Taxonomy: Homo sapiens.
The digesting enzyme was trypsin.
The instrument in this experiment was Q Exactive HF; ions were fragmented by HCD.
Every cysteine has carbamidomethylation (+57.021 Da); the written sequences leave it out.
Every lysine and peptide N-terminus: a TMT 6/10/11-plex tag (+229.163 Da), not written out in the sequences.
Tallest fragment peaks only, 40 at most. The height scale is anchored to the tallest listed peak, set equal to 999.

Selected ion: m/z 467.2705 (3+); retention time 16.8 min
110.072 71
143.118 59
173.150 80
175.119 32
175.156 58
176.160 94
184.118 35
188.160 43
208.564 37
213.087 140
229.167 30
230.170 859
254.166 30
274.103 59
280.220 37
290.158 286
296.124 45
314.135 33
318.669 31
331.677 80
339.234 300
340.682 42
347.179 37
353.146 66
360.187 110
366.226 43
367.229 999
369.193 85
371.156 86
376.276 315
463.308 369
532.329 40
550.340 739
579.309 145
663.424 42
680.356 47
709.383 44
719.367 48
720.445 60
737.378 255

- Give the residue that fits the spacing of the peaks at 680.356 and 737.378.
  Gap 57.022: glycine (G), residue mass 57.021.

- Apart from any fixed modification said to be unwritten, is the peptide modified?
  No, nothing to report.

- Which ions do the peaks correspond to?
  110.07: imm(H), 184.12: b1++, 213.09: int. PD, 230.17: intact tag, 274.10: int. DTG, 290.16: b3++, 296.12: int. PDT-H2O, 314.14: int. PDT, 331.68: b4-H2O++, 339.23: a1, 340.68: b4++, 360.19: b5-H2O++, 367.23: b1, 369.19: b5++, 371.16: int. PDTG, 376.28: y1, 463.31: y2, 532.33: y3-H2O, 550.34: y3, 579.31: b3, 663.42: y4, 680.36: b4, 709.38: a5, 719.37: b5-H2O, 720.45: y5, 737.38: b5

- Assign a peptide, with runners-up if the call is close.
  1. HPDTGISSK 0.99

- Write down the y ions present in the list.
  y1, y2, y3, y4 and y5.

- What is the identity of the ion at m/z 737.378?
  m/z 737.378 is b5: the first 5 residues (HPDTG), charge 1+.

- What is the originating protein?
  Histone H2B type 3-B (H2BC26, Q8N257), residues 50 to 58; it is shared, with other genes numbering 14.